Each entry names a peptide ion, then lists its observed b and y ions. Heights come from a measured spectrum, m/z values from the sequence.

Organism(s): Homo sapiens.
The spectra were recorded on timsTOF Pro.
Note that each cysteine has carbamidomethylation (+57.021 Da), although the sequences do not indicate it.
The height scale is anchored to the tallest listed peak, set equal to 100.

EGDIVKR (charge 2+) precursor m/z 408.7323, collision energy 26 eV
302.098 = 82 [b(3)+]
303.214 = 76 [y(2)+]
402.282 = 100 [y(3)+]
515.366 = 73 [y(4)+]
630.393 = 51 [y(5)+]
687.415 = 67 [y(6)+]

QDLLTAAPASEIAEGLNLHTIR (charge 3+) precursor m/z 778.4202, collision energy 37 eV
244.093 = 45 [b(2)+]
288.203 = 36 [y(2)+]
357.177 = 46 [b(3)+]
389.251 = 45 [y(3)+]
462.275 = 42 [y(8)++]
470.261 = 62 [b(4)+]
526.310 = 100 [y(4)+]
526.796 = 41 [y(9)++]
562.315 = 33 [y(10)++]
571.309 = 32 [b(5)+]
618.857 = 26 [y(11)++]
639.394 = 42 [y(5)+]
642.346 = 36 [b(6)+]
713.383 = 27 [b(7)+]
726.894 = 47 [y(13)++]
753.437 = 57 [y(6)+]
762.412 = 31 [y(14)++]
810.939 = 47 [y(15)++]
846.457 = 68 [y(16)++]
866.521 = 17 [y(7)+]
881.473 = 32 [b(9)+]
881.976 = 37 [y(17)++]
923.542 = 34 [y(8)+]
932.500 = 62 [y(18)++]
989.042 = 61 [y(19)++]
1023.529 = 21 [b(20)++]
1045.584 = 30 [y(20)++]
1052.585 = 50 [y(9)+]
1097.547 = 36 [b(11)+]
1123.622 = 34 [y(10)+]
1236.706 = 24 [y(11)+]
1365.749 = 23 [y(12)+]
1452.781 = 26 [y(13)+]
1620.870 = 28 [y(15)+]

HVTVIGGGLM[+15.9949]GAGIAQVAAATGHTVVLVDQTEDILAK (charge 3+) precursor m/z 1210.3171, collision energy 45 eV
437.251 = 50 [b(4)+]
550.335 = 58 [b(5)+]
675.864 = 79 [b(15)++]
721.399 = 44 [b(8)+]
917.494 = 69 [y(8)+]
919.997 = 53 [y(17)++]
955.515 = 100 [y(18)++]
1109.577 = 8 [b(12)+]
1143.605 = 75 [b(25)++]
1244.673 = 68 [y(11)+]
1343.742 = 52 [y(12)+]
1356.729 = 38 [b(29)++]

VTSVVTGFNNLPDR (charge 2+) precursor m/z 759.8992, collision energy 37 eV
387.199 = 99 [y(3)+]
387.224 = 93 [b(4)+]
486.292 = 53 [b(5)+]
500.283 = 57 [y(4)+]
587.340 = 85 [b(6)+]
614.326 = 83 [y(5)+]
728.369 = 56 [y(6)+]
875.437 = 36 [y(7)+]
905.473 = 64 [b(9)+]
932.458 = 100 [y(8)+]
1033.506 = 54 [y(9)+]
1132.575 = 41 [y(10)+]
1132.600 = 46 [b(11)+]
1318.675 = 43 [y(12)+]

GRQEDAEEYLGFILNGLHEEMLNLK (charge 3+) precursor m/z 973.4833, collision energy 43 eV
260.197 = 43 [y(2)+]
471.231 = 27 [b(4)+]
487.324 = 67 [y(4)+]
563.800 = 91 [y(9)++]
586.258 = 51 [b(5)+]
698.312 = 13 [b(12)++]
754.854 = 100 [b(13)++]
786.338 = 37 [b(7)+]
876.450 = 52 [y(7)+]
1013.508 = 45 [y(8)+]
1078.444 = 68 [b(9)+]
1183.614 = 30 [y(10)+]
1191.528 = 44 [b(10)+]
1410.741 = 56 [y(12)+]

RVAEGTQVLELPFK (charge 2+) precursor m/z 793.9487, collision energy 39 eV
391.234 = 100 [y(3)+]
504.318 = 54 [y(4)+]
742.384 = 49 [b(7)+]
746.445 = 31 [y(6)+]
841.453 = 45 [b(8)+]
954.537 = 62 [b(9)+]
1083.579 = 88 [b(10)+]
1196.663 = 20 [b(11)+]
1331.721 = 22 [y(12)+]

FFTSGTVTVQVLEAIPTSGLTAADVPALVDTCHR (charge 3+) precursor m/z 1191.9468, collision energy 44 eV
396.192 = 70 [b(3)+]
483.224 = 54 [b(4)+]
534.766 = 59 [y(9)++]
540.245 = 61 [b(5)+]
573.256 = 79 [y(4)+]
641.293 = 6 [b(6)+]
677.333 = 44 [y(12)++]
688.283 = 61 [y(5)+]
712.851 = 81 [y(13)++]
740.361 = 46 [b(7)+]
841.409 = 76 [b(8)+]
900.436 = 58 [y(7)+]
940.477 = 43 [b(9)+]
942.468 = 61 [y(18)++]
971.473 = 68 [y(8)+]
990.994 = 36 [y(19)++]
1047.536 = 51 [y(20)++]
1068.526 = 98 [y(9)+]
1068.536 = 100 [b(10)+]
1083.055 = 60 [y(21)++]
1167.604 = 48 [b(11)+]
1204.118 = 39 [y(23)++]
1253.652 = 74 [y(24)++]
1280.688 = 9 [b(12)+]
1417.740 = 57 [y(27)++]
1467.274 = 44 [y(28)++]

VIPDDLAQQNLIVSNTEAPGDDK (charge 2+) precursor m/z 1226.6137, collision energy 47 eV
531.241 = 93 [y(5)+]
540.266 = 67 [b(5)+]
602.278 = 100 [y(6)+]
653.350 = 58 [b(6)+]
724.388 = 58 [b(7)+]
832.368 = 68 [y(8)+]
980.505 = 51 [b(9)+]
1033.443 = 68 [y(10)+]
1132.512 = 68 [y(11)+]
1207.632 = 37 [b(11)+]
1245.596 = 99 [y(12)+]
1320.716 = 24 [b(12)+]